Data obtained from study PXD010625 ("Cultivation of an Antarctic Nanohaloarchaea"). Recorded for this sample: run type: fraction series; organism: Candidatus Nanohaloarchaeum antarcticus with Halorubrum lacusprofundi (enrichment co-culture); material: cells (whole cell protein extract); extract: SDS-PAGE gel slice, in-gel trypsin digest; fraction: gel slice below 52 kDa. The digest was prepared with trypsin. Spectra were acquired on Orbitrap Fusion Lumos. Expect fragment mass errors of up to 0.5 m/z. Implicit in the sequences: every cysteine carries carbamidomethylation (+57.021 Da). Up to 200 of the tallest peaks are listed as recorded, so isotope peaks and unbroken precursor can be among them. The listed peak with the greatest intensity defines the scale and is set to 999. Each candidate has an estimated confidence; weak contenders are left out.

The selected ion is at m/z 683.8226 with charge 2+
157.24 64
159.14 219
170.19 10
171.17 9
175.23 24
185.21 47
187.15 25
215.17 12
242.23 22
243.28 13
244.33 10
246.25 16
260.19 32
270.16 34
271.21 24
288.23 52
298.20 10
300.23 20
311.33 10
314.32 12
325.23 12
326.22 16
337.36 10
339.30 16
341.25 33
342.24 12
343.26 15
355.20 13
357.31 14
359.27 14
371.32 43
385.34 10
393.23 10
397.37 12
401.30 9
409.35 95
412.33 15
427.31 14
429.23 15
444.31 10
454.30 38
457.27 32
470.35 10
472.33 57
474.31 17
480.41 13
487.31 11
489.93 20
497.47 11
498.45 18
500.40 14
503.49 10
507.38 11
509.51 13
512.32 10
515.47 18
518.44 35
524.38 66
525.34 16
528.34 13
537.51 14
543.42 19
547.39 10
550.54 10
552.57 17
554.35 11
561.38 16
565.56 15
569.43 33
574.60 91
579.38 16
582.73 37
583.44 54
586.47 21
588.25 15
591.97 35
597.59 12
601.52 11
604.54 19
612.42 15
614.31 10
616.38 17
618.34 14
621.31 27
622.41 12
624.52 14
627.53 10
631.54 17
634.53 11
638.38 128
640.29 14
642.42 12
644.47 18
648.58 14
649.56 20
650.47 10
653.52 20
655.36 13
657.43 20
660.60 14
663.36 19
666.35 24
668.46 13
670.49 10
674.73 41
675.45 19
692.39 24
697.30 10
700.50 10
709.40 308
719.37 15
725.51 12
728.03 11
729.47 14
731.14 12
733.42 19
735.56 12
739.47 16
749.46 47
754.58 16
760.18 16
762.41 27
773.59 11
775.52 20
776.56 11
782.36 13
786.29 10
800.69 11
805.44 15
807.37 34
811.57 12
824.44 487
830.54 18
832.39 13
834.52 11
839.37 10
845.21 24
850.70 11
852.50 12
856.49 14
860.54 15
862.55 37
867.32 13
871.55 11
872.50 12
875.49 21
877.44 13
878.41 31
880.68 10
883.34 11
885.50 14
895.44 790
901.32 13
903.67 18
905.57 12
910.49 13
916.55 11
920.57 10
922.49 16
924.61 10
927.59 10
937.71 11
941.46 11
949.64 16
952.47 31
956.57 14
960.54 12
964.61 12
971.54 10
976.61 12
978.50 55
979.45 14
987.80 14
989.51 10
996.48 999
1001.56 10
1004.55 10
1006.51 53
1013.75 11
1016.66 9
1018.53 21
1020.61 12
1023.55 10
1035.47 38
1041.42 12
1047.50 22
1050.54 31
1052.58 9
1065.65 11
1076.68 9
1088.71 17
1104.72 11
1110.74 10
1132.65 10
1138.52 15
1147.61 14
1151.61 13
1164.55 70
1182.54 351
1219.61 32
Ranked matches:
1. ALWTADANDYAR | high, 99%
PTMs: none | Calculated monoisotopic mass: 1365.6313 Da | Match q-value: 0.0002 | Neutral mass: 1365.631 Da | Order not shown by the fragments: A1-L2, Y10-A11
Peaks accounted for: 159.14 (immonium W), 175.23 (y1), 185.21 (b2), 371.32 (b3), 409.35 (y3), 454.30 (b4-H2O), 472.33 (b4), 524.38 (y4), 591.97 (y10^2), 621.31 (y5-NH3), 622.41 (y5-NH3 iso1), 638.38 (y5), 692.39 (y6-NH3), 709.40 (y6), 807.37 (y7-NH3), 824.44 (y7), 878.41 (y8-NH3), 895.44 (y8), 978.50 (y9-H2O), 979.45 (y9-H2O iso1), 996.48 (y9), 1182.54 (y10)